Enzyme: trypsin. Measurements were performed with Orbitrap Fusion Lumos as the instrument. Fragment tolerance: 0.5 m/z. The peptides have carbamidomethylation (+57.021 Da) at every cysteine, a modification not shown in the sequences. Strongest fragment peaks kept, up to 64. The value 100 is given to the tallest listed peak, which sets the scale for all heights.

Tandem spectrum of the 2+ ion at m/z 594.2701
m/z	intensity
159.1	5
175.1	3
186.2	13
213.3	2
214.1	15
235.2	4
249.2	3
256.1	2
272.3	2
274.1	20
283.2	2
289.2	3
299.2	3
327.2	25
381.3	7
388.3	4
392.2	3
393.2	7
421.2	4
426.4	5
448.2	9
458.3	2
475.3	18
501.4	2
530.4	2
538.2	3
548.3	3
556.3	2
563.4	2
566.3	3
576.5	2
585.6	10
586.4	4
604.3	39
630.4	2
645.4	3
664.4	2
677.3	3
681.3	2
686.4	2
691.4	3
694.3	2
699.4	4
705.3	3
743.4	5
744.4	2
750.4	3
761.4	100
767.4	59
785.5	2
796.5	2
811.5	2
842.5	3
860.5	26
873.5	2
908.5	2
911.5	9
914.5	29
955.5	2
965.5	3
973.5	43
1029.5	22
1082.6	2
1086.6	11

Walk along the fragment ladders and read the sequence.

The precursor ion (m/z 594.2701, charge 2+) has a neutral mass of 1186.526 Da.

With water plus a proton (19.018) as the starting point, the y ladder from the C-terminus reads:
y1 175.1: +156.1 = R
y2 289.2: +114.1 = N
y3 388.3: +99.1 = V
y4 475.3: +87.0 = S
y5 604.3: +129.0 = E
y6 767.4: +163.1 = Y
y7 914.5: +147.1 = F
y8 1029.5: +115.0 = D
y9 1086.6: +57.1 = G
MH+ - last y ion: 100.9 = T

Reading from the N-terminal end, the b series starts at a proton (1.007):
b2 159.1: +158.1 = a gap that may be A + S, or G + T (this step gives no order)
b3 274.1: +115.0 = D
b4 421.2: +147.1 = F

TGDFYESVNR is the matched peptide, and its calculated mass is 1186.525 Da.

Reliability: 0.99
Annotation:
767.4 → y6
604.3 → y5
914.5 → y7
1029.5 → y8
274.1 → b3
475.3 → y4
1086.6 → y9
585.6 → parent-H2O²⁺
393.2 → a4
159.1 → b2
388.3 → y3
421.2 → b4
289.2 → y2
750.4 → y6-NH3
175.1 → y1
566.3 → b5-H2O
556.3 → a5
256.1 → b3-H2O